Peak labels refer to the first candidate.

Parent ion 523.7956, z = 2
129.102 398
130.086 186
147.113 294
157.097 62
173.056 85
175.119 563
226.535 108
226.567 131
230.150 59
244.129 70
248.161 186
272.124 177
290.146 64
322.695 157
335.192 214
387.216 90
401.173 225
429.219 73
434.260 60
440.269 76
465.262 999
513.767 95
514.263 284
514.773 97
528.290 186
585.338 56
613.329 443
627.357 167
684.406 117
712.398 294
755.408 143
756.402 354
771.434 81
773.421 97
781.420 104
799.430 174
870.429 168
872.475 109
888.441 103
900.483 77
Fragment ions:
147.113,y1
248.161,y2
335.192,y3
434.260,y4
514.263,b4
613.329,b5
712.398,b6
799.430,b7
900.483,b8
129.102,y1-18
130.086,y1-17
230.150,y2-18
872.475,y8-18
781.420,b7-18
585.338,a5
684.406,a6
771.434,a7
Candidate: REDLVVSTK
Chance of being right: 0.99
Chemical formula: C44H79N13O16; Calculated mass: 1045.5768 Da; Share of listed intensity explained: 42%; Backbone bonds with an ion: 5 of 8; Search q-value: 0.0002; Protein match: Aldo/keto reductase (CBS1_02535, A0ABX5QQV1); Species: Fervidobacterium changbaicum; Measured neutral mass: 1045.577 Da; Residues whose order the peaks leave open: R1-L4
Likely also present: DGVEVVRDR/2 at m/z 522.78, with b2 173.056, y1 175.119, b3 272.124, y2 290.146, b7 755.408, y6 773.421, b8 870.429

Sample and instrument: Taxon: Fervidobacterium changbaicum. The sample: strain: CBS-1; genome: CP026721. Proteolysis was carried out with trypsin. Mass spectrometer: Orbitrap Exploris 480.